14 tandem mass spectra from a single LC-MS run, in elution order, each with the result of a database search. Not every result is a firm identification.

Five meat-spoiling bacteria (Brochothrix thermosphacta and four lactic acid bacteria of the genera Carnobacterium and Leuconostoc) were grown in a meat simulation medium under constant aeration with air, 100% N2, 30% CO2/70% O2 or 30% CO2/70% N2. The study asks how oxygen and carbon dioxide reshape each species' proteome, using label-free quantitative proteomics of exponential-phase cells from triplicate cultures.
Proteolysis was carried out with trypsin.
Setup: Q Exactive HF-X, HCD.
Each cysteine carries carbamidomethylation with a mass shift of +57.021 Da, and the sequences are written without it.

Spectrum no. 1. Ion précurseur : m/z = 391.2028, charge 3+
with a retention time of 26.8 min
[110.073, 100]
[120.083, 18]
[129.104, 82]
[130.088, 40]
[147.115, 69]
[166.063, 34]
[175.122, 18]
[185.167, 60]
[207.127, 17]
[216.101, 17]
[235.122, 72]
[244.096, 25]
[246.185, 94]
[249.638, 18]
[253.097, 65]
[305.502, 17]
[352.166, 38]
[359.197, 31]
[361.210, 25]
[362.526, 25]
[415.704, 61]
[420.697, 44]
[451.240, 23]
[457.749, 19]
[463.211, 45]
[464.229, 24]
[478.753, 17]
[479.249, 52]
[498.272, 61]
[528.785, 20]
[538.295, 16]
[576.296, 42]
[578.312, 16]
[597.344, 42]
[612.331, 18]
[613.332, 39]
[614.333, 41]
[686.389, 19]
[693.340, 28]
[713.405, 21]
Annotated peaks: Imm-H (110.073); y1-NH3 (130.088); y1 (147.115); y8++ (457.749); y6 (686.389)
Possible sequences:
1. QEPMTSHTLK - good
Modifications: none | Precursor mass error: +13.9 ppm | Cleavages seen: 3 of 9 | From protein: DUF4064 domain-containing protein (RAK27_02150, A0AAW9JSC1)

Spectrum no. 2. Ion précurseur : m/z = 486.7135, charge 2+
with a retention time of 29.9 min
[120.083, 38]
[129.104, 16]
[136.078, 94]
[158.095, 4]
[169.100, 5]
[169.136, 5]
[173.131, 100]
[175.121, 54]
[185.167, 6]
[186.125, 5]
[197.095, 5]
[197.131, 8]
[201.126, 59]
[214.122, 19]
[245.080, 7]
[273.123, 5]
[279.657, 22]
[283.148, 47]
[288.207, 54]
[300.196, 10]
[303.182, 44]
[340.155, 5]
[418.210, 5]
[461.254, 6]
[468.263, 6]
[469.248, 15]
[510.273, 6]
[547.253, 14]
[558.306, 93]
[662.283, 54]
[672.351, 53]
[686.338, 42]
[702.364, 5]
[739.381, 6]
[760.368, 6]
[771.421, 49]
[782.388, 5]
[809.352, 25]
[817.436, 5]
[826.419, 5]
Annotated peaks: Imm-F (120.083); Imm-Y (136.078); y1-NH3 (158.095); y1 (175.121); a2 (283.148); y2 (303.182); y3 (418.210); y4 (547.253); y5 (662.283); y6 (809.352)
Possible sequences:
1. YFDEDQR - firm
Modifications: none | Precursor mass error: +14.4 ppm | Cleavages seen: 6 of 6 | From protein: Class I SAM-dependent methyltransferase (RAK27_05880, A0AAW9K0X9)

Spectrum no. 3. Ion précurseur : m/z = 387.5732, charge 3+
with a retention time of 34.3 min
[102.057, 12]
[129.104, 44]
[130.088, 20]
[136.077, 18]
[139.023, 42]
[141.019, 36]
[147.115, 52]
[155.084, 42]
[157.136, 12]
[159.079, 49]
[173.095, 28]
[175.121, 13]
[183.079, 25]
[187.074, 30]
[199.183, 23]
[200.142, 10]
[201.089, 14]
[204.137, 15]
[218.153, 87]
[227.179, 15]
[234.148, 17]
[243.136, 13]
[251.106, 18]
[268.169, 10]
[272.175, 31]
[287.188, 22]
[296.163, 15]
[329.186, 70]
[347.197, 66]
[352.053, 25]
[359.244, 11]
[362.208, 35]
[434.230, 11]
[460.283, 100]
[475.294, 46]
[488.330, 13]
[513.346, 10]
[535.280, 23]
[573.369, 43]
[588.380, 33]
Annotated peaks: Imm-E (102.057); y1-H2O (129.104); y1-NH3 (130.088); y1 (147.115); y3-H2O++ (173.095); b2 (200.142); y2 (234.148); y4 (434.230); b5 (513.346); y5 (535.280)
Possible sequences:
1. KAIVTLTAESK - good
Modifications: none | Precursor mass error: +14.2 ppm | Cleavages seen: 6 of 10

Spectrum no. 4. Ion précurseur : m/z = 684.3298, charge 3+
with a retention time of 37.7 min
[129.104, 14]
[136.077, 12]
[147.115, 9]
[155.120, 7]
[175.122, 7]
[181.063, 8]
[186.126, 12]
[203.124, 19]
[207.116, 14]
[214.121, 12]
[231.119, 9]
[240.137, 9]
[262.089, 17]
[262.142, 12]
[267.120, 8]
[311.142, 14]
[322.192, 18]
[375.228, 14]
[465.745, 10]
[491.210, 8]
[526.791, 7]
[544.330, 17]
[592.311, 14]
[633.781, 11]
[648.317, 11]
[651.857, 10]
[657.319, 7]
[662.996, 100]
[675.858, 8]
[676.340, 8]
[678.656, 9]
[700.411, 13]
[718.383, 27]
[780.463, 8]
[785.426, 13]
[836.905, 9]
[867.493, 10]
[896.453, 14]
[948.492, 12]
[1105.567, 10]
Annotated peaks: y1 (175.122); y8++ (491.210); y11++ (633.781); precursor-CH4SO+++ (662.996); precursor-NH3+++ (678.656); b7 (785.426); b15++ (836.905)
Possible sequences:
1. RIEGITDLGDESDRDGM[Oxidation]R - tentative

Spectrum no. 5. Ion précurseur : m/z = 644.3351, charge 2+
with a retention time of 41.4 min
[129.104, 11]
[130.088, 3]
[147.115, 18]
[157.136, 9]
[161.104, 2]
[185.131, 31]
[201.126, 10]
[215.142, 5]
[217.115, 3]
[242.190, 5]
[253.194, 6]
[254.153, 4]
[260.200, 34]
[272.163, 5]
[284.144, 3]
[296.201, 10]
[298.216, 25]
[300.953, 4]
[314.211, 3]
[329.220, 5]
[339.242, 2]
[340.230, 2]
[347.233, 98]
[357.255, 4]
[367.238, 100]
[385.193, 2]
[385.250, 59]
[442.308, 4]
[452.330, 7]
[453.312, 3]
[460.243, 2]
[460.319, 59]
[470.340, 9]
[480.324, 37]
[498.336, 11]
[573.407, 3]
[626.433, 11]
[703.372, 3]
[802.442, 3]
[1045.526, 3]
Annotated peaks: y1-NH3 (130.088); y1 (147.115); a2 (215.142); y6 (703.372); y7 (802.442); y9 (1045.526)
Possible sequences:
1. ELDQVQELADK - good
Modifications: none | Precursor mass error: +15.7 ppm | Cleavages seen: 4 of 10 | From protein: Organic hydroperoxide resistance protein (RAK27_09545, A0AAW9K668)

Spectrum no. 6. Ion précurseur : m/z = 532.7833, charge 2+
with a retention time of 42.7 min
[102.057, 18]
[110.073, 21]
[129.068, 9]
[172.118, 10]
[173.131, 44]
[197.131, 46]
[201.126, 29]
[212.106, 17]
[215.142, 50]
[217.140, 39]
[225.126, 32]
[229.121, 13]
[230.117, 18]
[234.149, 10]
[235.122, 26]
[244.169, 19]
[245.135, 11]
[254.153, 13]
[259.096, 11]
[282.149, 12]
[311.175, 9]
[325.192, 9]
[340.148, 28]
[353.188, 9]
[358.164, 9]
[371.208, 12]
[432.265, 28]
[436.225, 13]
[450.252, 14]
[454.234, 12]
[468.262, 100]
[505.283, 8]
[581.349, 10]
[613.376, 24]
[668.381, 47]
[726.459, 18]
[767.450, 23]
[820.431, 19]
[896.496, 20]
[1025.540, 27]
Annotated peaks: a2 (217.140); b2 (245.135); y4 (505.283); y7 (820.431)
Possible sequences:
1. MIVESPNFK - good
Modifications: none | Precursor mass error: +13.9 ppm | Cleavages seen: 2 of 8 | From protein: Polymer-forming cytoskeletal protein (RAK27_12920, A0AAW9JY52)

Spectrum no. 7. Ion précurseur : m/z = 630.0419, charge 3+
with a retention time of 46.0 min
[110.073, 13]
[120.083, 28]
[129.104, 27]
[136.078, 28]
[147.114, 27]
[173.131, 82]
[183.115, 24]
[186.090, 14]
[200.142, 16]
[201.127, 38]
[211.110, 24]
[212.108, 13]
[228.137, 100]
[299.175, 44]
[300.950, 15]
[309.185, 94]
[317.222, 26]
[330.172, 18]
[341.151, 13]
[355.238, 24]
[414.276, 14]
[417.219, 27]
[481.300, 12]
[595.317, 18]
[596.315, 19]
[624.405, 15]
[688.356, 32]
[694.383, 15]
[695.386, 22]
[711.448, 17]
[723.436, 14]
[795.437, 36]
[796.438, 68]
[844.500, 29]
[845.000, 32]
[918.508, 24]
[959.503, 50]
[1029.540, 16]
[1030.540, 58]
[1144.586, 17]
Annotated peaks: Imm-H (110.073); y1-H2O (129.104); y1 (147.114); a2 (173.131); b2-H2O (183.115); y2-H2O (200.142); b2 (201.127); y3 (317.222); b3 (330.172); y4 (414.276); y9++ (481.300); y7 (711.448); y13++ (723.436); y15++ (844.500); y15++ isotope (845.000)
Possible sequences:
1. TVEILKQDLHSPLPVAK - firm
Modifications: none | Precursor mass error: +11.1 ppm | Cleavages seen: 8 of 16 | From protein: ATP synthase subunit alpha (atpA, A0AAW9K0G7)

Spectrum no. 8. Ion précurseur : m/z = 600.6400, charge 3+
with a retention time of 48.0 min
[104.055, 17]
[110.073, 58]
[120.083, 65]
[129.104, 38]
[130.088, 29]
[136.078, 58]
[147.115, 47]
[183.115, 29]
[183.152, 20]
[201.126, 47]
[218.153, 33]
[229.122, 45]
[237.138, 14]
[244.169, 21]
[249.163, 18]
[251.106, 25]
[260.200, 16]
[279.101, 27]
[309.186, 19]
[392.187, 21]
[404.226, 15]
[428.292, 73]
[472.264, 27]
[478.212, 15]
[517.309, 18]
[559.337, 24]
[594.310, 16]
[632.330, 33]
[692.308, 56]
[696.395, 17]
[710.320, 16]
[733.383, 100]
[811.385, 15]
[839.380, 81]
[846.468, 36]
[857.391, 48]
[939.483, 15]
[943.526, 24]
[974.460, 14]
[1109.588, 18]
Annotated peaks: Imm-H (110.073); Imm-F (120.083); y1-H2O (129.104); y1-NH3 (130.088); y1 (147.115); internal-HV (237.138); y2 (260.200); y8++ (472.264); b5-H2O (478.212); y4 (517.309); y10-H2O++ (594.310); y5 (632.330); b7-H2O (692.308); b7 (710.320); y6 (733.383); b8-H2O (839.380); y7 (846.468); b8 (857.391); y8 (943.526)
Possible sequences:
1. ESAAHVDFPLTDQELK - good
Modifications: none | Precursor mass error: +13.6 ppm | Cleavages seen: 8 of 15 | From protein: Peptide deformylase (def, A0AAW9JYB0)
Looks chimeric with: IDYIVHQM[Oxidation]AMAGLDQHMPLAK/4 at m/z 600.31, with y2 (218.153); b2 (229.122); b3 (392.187); y4 (428.292); y5 (559.337); y6 (696.395); y8 (939.483); y10 (1109.588)

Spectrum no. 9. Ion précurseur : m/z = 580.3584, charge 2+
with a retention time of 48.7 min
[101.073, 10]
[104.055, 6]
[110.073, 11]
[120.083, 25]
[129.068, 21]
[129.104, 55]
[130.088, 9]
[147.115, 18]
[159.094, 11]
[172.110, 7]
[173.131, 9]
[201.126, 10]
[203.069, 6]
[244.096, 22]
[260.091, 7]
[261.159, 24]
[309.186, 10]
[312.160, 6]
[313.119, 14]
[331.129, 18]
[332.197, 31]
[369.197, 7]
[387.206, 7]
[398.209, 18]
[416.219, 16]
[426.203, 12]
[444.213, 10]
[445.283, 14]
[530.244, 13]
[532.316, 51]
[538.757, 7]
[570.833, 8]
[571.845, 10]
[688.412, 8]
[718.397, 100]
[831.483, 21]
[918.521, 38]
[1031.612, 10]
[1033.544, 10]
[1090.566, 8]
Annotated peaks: y1-NH3 (130.088); y1 (147.115); precursor-NH3++ (571.845); y8 (918.521); y9 (1031.612)
Possible sequences:
1. KIDLTELSIK - good
Modifications: none | Precursor mass error: +14.0 ppm | Cleavages seen: 3 of 9 | From protein: Threonine/serine exporter family protein (RAK27_03475, A0AAW9JZW5)

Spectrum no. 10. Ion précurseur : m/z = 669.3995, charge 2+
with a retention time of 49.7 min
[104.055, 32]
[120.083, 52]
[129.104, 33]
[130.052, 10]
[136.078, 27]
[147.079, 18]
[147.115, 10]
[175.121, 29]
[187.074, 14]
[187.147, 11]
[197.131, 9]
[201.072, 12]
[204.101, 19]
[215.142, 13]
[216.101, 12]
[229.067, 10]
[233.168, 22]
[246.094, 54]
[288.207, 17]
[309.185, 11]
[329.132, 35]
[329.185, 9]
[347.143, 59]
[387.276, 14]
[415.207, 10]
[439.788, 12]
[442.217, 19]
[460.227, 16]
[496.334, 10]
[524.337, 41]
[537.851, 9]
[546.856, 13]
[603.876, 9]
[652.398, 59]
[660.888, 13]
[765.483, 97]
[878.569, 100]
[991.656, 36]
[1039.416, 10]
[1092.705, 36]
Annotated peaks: Imm-M (104.055); y1 (175.121); internal-TL-CO (187.147); internal-TL-H2O (197.131); internal-TL (215.142); internal-NT (216.101); b2-NH3 (229.067); b2 (246.094); y2 (288.207); b3-H2O (329.132); internal-NTL (329.185); b3 (347.143); y3 (387.276); y7++ (439.788); b4-H2O (442.217); b4 (460.227); y8++ (496.334); y4 (524.337); y9-H2O++ (537.851); y9++ (546.856); y10++ (603.876); y5 (652.398); precursor-NH3++ (660.888); y6 (765.483); y7 (878.569); y8 (991.656); y9 (1092.705)
Possible sequences:
1. MNTLLLQHVIR - firm
Modifications: none | Precursor mass error: +14.6 ppm | Cleavages seen: 10 of 10 | From protein: 1-propanol dehydrogenase PduQ (RAK27_04030, A0AAW9JT90)

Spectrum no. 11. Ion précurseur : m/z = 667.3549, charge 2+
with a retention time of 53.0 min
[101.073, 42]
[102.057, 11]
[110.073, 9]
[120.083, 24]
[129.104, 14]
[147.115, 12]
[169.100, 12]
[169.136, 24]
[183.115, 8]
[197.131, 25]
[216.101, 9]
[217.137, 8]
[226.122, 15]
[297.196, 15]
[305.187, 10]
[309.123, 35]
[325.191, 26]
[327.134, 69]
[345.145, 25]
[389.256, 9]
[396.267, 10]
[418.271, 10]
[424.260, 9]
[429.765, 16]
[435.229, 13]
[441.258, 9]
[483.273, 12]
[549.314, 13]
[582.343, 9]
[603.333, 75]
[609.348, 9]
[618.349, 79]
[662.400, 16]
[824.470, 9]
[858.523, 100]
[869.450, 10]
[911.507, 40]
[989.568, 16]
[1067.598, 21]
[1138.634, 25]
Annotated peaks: Imm-Q (101.073); a1 (102.057); y1-H2O (129.104); y1 (147.115); y3 (305.187); b3-H2O (327.134); b3 (345.145); y4 (418.271); y8++ (429.765); internal-MPVL (441.258); y5 (549.314); y6 (662.400); y8 (858.523); y9 (989.568)
Possible sequences:
1. ESQMPVLMLSAK - firm
Modifications: none | Precursor mass error: +12.8 ppm | Cleavages seen: 7 of 11 | From protein: Response regulator transcription factor (RAK27_15070, A0AAW9JWJ3)

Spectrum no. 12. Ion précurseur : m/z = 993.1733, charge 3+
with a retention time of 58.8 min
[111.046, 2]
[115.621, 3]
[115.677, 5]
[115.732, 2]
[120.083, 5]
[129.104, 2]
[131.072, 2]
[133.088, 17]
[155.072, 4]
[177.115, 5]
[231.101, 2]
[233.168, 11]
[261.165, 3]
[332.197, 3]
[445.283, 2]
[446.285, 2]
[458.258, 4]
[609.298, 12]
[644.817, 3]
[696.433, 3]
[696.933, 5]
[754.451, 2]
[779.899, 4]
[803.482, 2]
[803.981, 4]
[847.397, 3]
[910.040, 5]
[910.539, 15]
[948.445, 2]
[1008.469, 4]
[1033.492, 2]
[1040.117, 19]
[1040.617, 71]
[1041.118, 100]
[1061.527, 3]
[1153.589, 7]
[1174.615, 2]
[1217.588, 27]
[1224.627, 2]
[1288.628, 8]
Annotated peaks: y10++ (609.298); y11++ (644.817); b14-H2O++ (779.899); y6 (847.397); b8 (948.445); y8 (1033.492); b9 (1061.527); y10-CH4SO (1153.589); b10 (1174.615); y10 (1217.588); y11-CH4SO (1224.627); y11 (1288.628)
Possible sequences:
1. ISKEEMTEILTEATLAPSSVNM[Oxidation]QPWR - good
Modifications: oxidation on M22 | Precursor mass error: +13.7 ppm | Cleavages seen: 7 of 25 | From protein: Nitroreductase family protein (RAK27_07095, A0AAW9K3Z7)

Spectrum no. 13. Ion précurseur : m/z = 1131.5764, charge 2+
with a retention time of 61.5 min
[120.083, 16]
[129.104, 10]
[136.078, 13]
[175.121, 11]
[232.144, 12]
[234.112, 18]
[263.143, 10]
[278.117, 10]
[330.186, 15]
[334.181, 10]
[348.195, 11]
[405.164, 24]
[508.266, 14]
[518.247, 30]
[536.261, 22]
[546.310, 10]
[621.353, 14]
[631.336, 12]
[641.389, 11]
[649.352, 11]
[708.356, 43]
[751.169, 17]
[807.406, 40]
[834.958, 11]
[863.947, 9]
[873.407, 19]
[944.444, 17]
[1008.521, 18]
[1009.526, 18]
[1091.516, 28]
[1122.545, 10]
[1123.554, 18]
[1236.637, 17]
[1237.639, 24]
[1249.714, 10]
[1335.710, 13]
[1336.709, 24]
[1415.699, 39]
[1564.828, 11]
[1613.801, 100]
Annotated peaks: Imm-F (120.083); y1 (175.121); y2 (232.144); b3-H2O (330.186); b3 (348.195); a5 (508.266); b5-H2O (518.247); b5 (536.261); a6 (621.353); b6-H2O (631.336); b6 (649.352); y13++ (708.356); y15++ (807.406); y16++ (863.947); y8 (873.407); y9 (944.444); y10 (1091.516); y13 (1415.699); y15 (1613.801)
Possible sequences:
1. LSFMGLPTPNIFAGGENFHGR - good
Modifications: none | Precursor mass error: +14.6 ppm | Cleavages seen: 9 of 20

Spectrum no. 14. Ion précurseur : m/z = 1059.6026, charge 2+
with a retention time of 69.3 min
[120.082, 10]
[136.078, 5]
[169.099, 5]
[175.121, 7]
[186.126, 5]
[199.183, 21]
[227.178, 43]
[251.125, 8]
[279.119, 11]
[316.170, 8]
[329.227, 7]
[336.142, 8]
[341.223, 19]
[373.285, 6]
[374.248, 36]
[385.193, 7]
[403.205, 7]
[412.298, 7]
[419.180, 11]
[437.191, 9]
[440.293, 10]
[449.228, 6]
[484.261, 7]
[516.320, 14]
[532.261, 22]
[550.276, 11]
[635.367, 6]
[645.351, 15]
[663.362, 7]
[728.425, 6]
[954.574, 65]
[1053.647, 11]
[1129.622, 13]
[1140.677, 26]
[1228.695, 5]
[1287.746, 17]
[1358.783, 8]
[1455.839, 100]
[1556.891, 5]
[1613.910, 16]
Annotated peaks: Imm-F (120.082); internal-PA (169.099); y1 (175.121); a2 (199.183); b2 (227.178); internal-FM-CO (251.125); internal-FM (279.119); internal-PAF (316.170); internal-FMG (336.142); b3 (374.248); internal-PAFS (403.205); internal-FMGT (437.191); internal-IFMG (449.228); y4 (516.320); y11-H2O++ (635.367); b6-H2O (645.351); b6 (663.362); y13++ (728.425); y8 (954.574); y9 (1053.647); y10 (1140.677); y11 (1287.746); y12 (1358.783); y13 (1455.839); y14 (1556.891); y15 (1613.910)
Possible sequences:
1. IIFMGTPAFSVPILDELVR - firm
Modifications: none | Precursor mass error: +14.7 ppm | Cleavages seen: 12 of 18 | From protein: Methionyl-tRNA formyltransferase (fmt, A0AAW9KB52)